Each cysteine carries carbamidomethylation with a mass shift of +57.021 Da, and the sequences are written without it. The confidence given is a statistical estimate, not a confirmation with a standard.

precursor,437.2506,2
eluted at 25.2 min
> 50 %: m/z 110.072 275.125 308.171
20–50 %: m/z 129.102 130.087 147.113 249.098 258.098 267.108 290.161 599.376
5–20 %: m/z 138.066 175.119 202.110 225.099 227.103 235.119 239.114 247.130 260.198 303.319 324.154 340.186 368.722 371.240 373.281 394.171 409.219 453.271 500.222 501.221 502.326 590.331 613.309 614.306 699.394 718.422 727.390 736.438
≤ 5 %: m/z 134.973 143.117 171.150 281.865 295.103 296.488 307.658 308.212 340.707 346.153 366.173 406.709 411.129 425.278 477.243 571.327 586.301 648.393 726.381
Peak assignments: 110.072: imm. H, 129.102: y1-H2O, 130.087: y1-NH3, 147.113: y1, 227.103: PE internal, 235.119: HP internal, 247.130: a2, 260.198: y2, 275.125: b2, 307.658: b5²⁺, 340.186: PEL internal, 368.722: y6²⁺, 373.281: y3, 453.271: PELL internal, 477.243: HPEL internal, 501.221: b4, 502.326: y4, 599.376: y5, 614.306: b5, 699.394: a6, 718.422: y6-H2O, 727.390: b6, 736.438: y6
Sequence: HHPELLK
Chance of being right: 0.99
Other candidates: none
PTMs: none | Elemental formula: C40H64N12O10 | Calculated mass: 872.4868 Da | Precursor mass error: -0.2 ppm | Cleavages seen: 6 of 6 | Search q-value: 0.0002

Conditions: Peptides were produced with trypsin as the protease. Tandem mass spectra were obtained by HCD.